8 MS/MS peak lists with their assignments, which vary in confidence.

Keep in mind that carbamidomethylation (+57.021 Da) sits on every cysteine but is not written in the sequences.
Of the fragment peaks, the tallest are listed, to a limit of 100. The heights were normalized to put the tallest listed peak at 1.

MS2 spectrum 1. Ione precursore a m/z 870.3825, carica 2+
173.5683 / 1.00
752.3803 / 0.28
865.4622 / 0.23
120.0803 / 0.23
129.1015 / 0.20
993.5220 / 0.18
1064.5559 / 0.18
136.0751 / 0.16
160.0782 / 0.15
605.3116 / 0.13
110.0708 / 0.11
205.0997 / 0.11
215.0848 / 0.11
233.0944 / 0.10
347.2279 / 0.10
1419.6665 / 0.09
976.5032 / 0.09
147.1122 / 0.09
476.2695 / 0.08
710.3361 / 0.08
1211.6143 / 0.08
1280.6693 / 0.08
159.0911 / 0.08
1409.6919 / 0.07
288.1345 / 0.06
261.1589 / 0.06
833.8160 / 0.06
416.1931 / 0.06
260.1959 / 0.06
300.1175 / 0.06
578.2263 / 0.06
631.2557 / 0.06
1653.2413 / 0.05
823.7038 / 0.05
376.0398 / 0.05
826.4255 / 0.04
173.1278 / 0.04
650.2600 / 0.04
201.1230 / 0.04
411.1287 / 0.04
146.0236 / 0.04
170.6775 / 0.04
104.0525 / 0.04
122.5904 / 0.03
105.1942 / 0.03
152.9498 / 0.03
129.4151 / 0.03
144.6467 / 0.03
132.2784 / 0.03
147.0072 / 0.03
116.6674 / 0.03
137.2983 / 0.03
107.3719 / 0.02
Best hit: MTES[+79.9663]FAQLFEESLK
Estimated confidence: 0.98
Peak annotations: 147.1122 y1, 260.1959 y2, 347.2279 y3, 476.2695 y4, 605.3116 y5, 752.3803 y6, 865.4622 y7, 993.5220 y8, 1064.5559 y9, 233.0944 b2, 129.1015 y1-H2O, 976.5032 y8-NH3, 1409.6919 y12-H3PO4, 215.0848 b2-H2O, 578.2263 b5-H3PO4, 205.0997 a2, 173.1278 internal SL-CO, 201.1230 internal SL, 261.1589 internal LF, 104.0525 immonium M, 120.0803 immonium F

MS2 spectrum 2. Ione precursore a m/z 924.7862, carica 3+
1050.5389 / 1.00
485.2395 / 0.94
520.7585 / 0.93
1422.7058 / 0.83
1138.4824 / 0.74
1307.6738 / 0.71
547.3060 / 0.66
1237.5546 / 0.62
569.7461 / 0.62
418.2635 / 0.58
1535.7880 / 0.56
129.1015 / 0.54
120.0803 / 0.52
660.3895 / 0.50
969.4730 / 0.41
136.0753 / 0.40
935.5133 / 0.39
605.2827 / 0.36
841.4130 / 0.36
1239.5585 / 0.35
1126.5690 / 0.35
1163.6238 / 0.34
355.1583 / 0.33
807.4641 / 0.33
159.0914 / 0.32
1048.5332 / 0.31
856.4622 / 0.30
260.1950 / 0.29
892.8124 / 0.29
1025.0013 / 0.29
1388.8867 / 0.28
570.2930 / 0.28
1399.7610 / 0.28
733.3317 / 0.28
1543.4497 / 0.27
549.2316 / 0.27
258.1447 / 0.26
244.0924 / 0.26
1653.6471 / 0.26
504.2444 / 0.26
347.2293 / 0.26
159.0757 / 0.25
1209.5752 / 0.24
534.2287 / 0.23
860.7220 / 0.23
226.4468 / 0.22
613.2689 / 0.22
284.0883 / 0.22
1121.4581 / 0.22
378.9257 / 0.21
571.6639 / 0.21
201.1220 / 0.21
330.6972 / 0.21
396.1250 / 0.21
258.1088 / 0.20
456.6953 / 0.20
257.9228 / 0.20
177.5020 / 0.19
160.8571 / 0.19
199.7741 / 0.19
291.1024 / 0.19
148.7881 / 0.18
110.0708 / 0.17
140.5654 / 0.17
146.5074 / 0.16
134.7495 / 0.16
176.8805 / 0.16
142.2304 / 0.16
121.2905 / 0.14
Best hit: TGVET[+79.9663]RNTQAVLDGSLDQFIEASLK
Estimated confidence: 0.75
Other contenders: TGVETRNT[+79.9663]QAVLDGSLDQFIEASLK (0.20)
These differ only in where the modification sits.
Peak annotations, assuming the first: 260.1950 y2, 347.2293 y3, 418.2635 y4, 547.3060 y5, 660.3895 y6, 330.6972 y6++, 807.4641 y7, 935.5133 y8, 1050.5389 y9, 1163.6238 y10, 1307.6738 y12, 1422.7058 y13, 1535.7880 y14, 159.0757 b2, 258.1447 b3, 534.2287 b9++, 1138.4824 b10, 569.7461 b10++, 1237.5546 b11, 733.3317 b13++, 129.1015 y1-H2O, 201.1220 y4-NH3++, 841.4130 b8-H3PO4, 969.4730 b9-H3PO4, 485.2395 b9-H3PO4++, 1121.4581 b10-NH3, 520.7585 b10-H3PO4++, 570.2930 b11-H3PO4++, 244.0924 internal DQ, 504.2444 internal LDQF, 120.0803 immonium F

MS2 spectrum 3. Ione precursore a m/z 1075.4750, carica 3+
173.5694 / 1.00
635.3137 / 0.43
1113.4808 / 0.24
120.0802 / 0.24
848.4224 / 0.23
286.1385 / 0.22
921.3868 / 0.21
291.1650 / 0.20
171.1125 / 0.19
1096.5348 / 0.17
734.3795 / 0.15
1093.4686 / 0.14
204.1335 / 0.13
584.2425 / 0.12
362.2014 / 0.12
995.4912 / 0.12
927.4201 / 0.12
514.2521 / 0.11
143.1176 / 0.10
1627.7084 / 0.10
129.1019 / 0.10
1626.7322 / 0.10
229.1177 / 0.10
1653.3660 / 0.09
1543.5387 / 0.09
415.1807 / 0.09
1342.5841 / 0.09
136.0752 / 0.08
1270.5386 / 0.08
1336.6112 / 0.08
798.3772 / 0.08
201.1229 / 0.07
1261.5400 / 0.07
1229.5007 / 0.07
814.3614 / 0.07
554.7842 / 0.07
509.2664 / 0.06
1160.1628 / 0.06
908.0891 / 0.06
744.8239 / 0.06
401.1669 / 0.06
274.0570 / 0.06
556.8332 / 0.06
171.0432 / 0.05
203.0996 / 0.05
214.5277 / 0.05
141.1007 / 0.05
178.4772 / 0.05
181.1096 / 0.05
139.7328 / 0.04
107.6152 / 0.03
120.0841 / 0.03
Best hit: not identified

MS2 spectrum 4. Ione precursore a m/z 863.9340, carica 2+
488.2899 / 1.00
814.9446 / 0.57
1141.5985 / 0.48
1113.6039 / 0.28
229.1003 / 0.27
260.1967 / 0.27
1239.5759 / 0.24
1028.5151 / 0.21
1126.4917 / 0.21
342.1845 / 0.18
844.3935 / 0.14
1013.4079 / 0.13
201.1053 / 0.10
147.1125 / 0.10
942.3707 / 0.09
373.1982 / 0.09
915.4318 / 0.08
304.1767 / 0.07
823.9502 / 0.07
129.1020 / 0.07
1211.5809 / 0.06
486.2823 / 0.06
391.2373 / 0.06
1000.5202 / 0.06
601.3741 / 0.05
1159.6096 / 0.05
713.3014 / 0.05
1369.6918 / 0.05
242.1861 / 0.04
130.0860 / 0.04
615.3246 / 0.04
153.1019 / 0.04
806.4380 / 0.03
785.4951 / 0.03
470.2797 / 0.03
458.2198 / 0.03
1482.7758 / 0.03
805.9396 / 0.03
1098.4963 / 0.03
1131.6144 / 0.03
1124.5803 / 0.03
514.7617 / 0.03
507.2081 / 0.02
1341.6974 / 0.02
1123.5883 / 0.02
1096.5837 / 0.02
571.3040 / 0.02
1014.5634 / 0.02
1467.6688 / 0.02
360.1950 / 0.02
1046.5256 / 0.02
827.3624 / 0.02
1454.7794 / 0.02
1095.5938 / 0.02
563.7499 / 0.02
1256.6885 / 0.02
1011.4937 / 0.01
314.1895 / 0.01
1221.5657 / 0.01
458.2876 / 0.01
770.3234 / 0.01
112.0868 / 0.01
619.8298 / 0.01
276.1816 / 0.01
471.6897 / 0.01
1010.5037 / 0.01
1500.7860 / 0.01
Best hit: RFS[+79.9663]LEGGDALIPMLK
Estimated confidence: 0.99
Peak annotations: 147.1125 y1, 260.1967 y2, 391.2373 y3, 488.2899 y4, 601.3741 y5, 785.4951 y7, 1014.5634 y10, 1256.6885 y12, 304.1767 b2, 713.3014 b5, 770.3234 b6, 942.3707 b8, 471.6897 b8++, 1013.4079 b9, 507.2081 b9++, 1126.4917 b10, 563.7499 b10++, 1239.5759 b11, 1467.6688 b13, 129.1020 y1-H2O, 130.0860 y1-NH3, 242.1861 y2-H2O, 470.2797 y4-H2O, 373.1982 b3-H3PO4, 486.2823 b4-H3PO4, 615.3246 b5-H3PO4, 844.3935 b8-H3PO4, 915.4318 b9-H3PO4, 458.2198 b9-H3PO4++, 1028.5151 b10-H3PO4, 514.7617 b10-H3PO4++, 1141.5985 b11-H3PO4, 1221.5657 b11-H2O, 571.3040 b11-H3PO4++, 619.8298 b12-H3PO4++, 1369.6918 b13-H3PO4, 1482.7758 b14-H3PO4, 276.1816 a2, 1098.4963 a10, 1211.5809 a11, 814.9446 p-H3PO4++, 201.1053 internal PM-CO, 229.1003 internal PM, 342.1845 internal IPM, 112.0868 immonium R-NH3

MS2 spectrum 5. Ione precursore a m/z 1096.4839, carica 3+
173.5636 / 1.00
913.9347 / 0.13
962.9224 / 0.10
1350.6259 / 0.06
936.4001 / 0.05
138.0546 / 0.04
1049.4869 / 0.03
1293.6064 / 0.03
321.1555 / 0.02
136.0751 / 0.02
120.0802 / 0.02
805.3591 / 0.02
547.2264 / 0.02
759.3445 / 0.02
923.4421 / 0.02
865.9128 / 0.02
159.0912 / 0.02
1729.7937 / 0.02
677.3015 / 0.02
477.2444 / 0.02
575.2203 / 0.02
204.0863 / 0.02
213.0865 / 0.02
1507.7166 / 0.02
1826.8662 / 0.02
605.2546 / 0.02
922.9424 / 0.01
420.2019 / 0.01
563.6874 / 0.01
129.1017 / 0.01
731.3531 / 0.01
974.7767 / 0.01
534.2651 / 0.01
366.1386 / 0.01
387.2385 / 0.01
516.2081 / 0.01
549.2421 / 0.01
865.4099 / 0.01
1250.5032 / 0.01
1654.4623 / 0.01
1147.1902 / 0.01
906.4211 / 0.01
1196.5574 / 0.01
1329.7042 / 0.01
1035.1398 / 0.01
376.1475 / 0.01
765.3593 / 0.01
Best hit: unidentified

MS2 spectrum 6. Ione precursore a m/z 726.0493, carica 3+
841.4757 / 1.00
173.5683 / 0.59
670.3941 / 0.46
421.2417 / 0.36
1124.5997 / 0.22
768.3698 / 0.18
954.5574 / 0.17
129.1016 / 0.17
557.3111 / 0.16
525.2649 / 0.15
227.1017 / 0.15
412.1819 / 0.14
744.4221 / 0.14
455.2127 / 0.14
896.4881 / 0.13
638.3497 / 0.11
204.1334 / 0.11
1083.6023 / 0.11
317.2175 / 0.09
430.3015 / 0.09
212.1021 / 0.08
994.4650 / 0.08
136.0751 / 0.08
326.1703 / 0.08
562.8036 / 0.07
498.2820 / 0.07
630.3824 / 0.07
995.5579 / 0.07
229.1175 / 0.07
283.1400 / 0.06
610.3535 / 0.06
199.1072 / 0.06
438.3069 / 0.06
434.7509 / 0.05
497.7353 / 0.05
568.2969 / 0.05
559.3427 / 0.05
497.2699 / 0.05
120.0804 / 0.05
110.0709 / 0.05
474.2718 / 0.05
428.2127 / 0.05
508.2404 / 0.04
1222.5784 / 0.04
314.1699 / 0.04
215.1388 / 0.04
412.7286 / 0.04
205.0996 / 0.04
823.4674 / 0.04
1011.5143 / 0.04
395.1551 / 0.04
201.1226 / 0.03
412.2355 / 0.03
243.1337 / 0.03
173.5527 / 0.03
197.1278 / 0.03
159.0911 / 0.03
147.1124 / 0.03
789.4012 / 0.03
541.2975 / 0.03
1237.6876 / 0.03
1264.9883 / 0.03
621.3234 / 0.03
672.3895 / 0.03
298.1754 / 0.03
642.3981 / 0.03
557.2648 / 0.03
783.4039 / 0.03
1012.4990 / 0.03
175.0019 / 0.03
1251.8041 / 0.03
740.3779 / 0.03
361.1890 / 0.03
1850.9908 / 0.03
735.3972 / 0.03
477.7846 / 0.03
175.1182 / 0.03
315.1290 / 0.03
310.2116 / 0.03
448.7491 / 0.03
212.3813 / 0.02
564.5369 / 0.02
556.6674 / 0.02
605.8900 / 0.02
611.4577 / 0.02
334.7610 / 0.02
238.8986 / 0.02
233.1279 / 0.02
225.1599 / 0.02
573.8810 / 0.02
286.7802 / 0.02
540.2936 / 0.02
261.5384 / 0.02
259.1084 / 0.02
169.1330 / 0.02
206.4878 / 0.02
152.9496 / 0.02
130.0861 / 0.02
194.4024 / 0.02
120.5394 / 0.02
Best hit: TMKLT[+79.9663]IPEVELPNAELLGK
Estimated confidence: 0.99
Peak annotations: 147.1124 y1, 204.1334 y2, 317.2175 y3, 430.3015 y4, 559.3427 y5, 630.3824 y6, 744.4221 y7, 841.4757 y8, 421.2417 y8++, 954.5574 y9, 477.7846 y9++, 1083.6023 y10, 361.1890 b3, 474.2718 b4, 768.3698 b6, 994.4650 b8, 497.7353 b8++, 1222.5784 b10, 129.1016 y1-H2O, 130.0861 y1-NH3, 823.4674 y8-H2O, 412.2355 y8-H2O++, 412.7286 y8-NH3++, 557.3111 b5-H3PO4, 670.3941 b6-H3PO4, 896.4881 b8-H3PO4, 448.7491 b8-H3PO4++, 995.5579 b9-H3PO4, 498.2820 b9-H3PO4++, 1124.5997 b10-H3PO4, 562.8036 b10-H3PO4++, 1237.6876 b11-H3PO4, 205.0996 a2, 740.3779 a6, 199.1072 internal PE-CO, 201.1226 internal EV-CO, 212.1021 internal PN, 215.1388 internal EL-CO, 227.1017 internal PE, 229.1175 internal EV, 243.1337 internal EL, 283.1400 internal PNA, 314.1699 internal AEL, 315.1290 internal NAE, 326.1703 internal PEV, 412.1819 internal PNAE, 428.2127 internal NAEL, 455.2127 internal PEVE, 525.2649 internal PNAEL, 568.2969 internal PEVEL, 638.3497 internal PNAELL

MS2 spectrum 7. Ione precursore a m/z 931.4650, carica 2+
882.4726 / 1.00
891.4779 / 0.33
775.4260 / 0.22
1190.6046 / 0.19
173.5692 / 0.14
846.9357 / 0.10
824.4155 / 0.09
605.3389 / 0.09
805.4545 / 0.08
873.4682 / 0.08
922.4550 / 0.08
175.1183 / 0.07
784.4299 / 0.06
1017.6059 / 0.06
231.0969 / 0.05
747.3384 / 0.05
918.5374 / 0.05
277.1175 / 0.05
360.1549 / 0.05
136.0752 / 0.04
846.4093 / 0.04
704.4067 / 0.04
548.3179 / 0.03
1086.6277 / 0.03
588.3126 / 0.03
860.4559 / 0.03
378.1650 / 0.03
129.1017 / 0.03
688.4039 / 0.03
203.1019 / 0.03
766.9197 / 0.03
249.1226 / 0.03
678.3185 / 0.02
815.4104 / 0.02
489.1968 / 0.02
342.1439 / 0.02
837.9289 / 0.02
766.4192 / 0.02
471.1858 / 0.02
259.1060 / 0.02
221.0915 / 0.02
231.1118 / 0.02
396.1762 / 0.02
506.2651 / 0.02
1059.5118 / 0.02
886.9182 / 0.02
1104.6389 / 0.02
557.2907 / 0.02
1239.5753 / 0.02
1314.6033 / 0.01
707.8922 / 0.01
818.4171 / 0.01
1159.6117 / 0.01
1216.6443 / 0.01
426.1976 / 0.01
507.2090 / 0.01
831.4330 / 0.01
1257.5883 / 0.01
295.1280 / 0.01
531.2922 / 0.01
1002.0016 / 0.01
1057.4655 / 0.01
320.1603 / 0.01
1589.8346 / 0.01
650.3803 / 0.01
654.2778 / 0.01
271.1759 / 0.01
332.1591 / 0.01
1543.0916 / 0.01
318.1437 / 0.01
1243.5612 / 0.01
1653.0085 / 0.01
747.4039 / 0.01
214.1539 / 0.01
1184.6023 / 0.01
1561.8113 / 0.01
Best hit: VDYSGRS[+79.9663]VITVGPYLR
Estimated confidence: 0.98
Peak annotations: 175.1183 y1, 548.3179 y4, 605.3389 y5, 704.4067 y6, 805.4545 y7, 918.5374 y8, 1017.6059 y9, 1184.6023 y10, 824.4155 y14++, 378.1650 b3, 678.3185 b6, 1057.4655 b9, 1257.5883 b11, 1314.6033 b12, 271.1759 y2-NH3, 531.2922 y4-NH3, 588.3126 y5-NH3, 1086.6277 y10-H3PO4, 650.3803 y12-H3PO4++, 775.4260 y14-H3PO4++, 815.4104 y14-H2O++, 360.1549 b3-H2O, 747.3384 b7-H3PO4, 846.4093 b8-H3PO4, 1159.6117 b11-H3PO4, 1239.5753 b11-H2O, 1589.8346 b15-H3PO4, 882.4726 p-H3PO4++, 922.4550 p-H2O++, 318.1437 internal GPY, 136.0752 immonium Y

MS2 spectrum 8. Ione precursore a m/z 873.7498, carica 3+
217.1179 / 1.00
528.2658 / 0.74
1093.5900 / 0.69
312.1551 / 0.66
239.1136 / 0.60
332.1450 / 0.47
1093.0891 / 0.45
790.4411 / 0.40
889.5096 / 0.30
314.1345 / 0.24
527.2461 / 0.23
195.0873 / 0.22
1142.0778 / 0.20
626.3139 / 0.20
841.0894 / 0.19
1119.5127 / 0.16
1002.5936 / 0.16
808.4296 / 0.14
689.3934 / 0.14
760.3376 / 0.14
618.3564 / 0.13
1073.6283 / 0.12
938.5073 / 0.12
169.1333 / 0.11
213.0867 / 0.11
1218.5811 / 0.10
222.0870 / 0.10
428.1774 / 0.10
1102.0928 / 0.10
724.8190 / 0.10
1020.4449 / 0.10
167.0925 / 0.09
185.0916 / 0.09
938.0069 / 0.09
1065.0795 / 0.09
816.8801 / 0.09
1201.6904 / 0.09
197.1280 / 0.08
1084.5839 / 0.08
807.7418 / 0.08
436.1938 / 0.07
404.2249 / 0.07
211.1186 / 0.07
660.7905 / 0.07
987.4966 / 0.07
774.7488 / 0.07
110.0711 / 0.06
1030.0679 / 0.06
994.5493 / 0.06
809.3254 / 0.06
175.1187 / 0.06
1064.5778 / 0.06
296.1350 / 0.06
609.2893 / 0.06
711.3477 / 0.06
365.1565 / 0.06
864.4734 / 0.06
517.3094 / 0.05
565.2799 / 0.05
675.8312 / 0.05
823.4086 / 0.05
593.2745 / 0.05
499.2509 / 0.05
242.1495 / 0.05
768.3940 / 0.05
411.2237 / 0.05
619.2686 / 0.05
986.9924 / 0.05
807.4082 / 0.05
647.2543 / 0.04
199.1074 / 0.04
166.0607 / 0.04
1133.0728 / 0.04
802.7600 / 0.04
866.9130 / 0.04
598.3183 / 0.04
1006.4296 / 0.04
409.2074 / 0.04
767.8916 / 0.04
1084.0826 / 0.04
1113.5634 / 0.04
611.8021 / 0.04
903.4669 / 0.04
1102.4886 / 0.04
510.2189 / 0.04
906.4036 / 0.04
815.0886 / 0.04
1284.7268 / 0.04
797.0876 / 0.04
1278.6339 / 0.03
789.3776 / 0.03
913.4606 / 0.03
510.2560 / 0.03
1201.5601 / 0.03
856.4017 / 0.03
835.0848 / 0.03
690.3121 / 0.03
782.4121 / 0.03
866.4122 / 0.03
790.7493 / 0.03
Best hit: THGS[+79.9663]ALFTRGET[+79.9663]QALVTATLGTAR
Estimated confidence: 0.95
Peak annotations: 175.1187 y1, 404.2249 y4, 517.3094 y5, 618.3564 y6, 689.3934 y7, 790.4411 y8, 889.5096 y9, 1002.5936 y10, 1073.6283 y11, 1201.6904 y12, 913.4606 y17++, 986.9924 y18++, 239.1136 b2, 296.1350 b3, 647.2543 b6, 619.2686 b11++, 809.3254 b14++, 1284.7268 y13-H3PO4, 864.4734 y17-H3PO4++, 938.0069 y18-H3PO4++, 994.5493 y19-H3PO4++, 1030.0679 y20-H3PO4++, 1113.5634 y21-H3PO4++, 1142.0778 y22-H3PO4++, 365.1565 b4-H3PO4, 436.1938 b5-H3PO4, 660.7905 b12-H3PO4++, 724.8190 b13-H3PO4++, 760.3376 b14-H3PO4++, 816.8801 b15-H3PO4++, 866.4122 b16-H3PO4++, 906.4036 b16-H2O++, 211.1186 a2, 841.0894 p-H3PO4+++, 110.0711 immonium H, 866.9130 b16-H3PO4++ isotope, 938.5073 y18-H3PO4++ isotope, 987.4966 y18++ isotope

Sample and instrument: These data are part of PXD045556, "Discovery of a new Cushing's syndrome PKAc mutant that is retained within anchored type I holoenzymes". Species listed for the study: Escherichia coli and Homo sapiens.